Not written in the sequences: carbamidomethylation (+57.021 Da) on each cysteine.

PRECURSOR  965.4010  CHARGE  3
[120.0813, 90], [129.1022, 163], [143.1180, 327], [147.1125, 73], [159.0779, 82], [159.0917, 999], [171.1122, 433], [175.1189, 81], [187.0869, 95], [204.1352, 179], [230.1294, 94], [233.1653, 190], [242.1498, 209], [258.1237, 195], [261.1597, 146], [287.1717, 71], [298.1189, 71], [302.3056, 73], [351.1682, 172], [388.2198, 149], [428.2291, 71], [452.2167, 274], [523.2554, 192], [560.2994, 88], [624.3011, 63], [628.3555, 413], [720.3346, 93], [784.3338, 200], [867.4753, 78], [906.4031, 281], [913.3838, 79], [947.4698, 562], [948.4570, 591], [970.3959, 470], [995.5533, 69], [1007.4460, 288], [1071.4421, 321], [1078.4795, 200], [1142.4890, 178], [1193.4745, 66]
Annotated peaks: 147.1125 -> y1 +K | 204.1352 -> y2 +G | 351.1682 -> y3 +M(+15.99) | 452.2167 -> y4 +T | 523.2554 -> y5 +A | 624.3011 -> y6 +T | 784.3338 -> y7 +C | 913.3838 -> y8 +E | 970.3959 -> y9 +G | 1071.4421 -> y10 +T | 1142.4890 -> y11 +A | 171.1122 -> b2 +GL | 242.1498 -> b3 +A | 428.2291 -> b4 +W | 129.1022 -> y1-H2O | 287.1717 -> y3-CH4SO | 388.2198 -> y4-CH4SO | 560.2994 -> y6-CH4SO | 720.3346 -> y7-CH4SO | 906.4031 -> y9-CH4SO | 1007.4460 -> y10-CH4SO | 1078.4795 -> y11-CH4SO | 143.1180 -> a2 | 159.0779 -> int TG | 230.1294 -> int AW-CO | 258.1237 -> int AW | 120.0813 -> Imm-F | 159.0917 -> Imm-W
Interpretation: GLAWQDCDFKDSEEAATGECTATM(+15.99)GK
Posterior probability: 0.99
Chemical formula: C118H180N32O47S3; Precursor error: -1.0 ppm; Explained intensity: 71%; Cleavages seen: 14 of 25; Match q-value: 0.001; Taxon: Mus musculus; Order not shown by the fragments: G1-L2, Q5-A15

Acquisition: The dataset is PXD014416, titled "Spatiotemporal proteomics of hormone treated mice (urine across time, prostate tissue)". Derived from Mus musculus. Sample details: material: urine; treatment: untreated (before hormone pellet); time: 0 weeks. The peptides result from digestion with trypsin. Data were collected with HCD fragmentation on Q Exactive.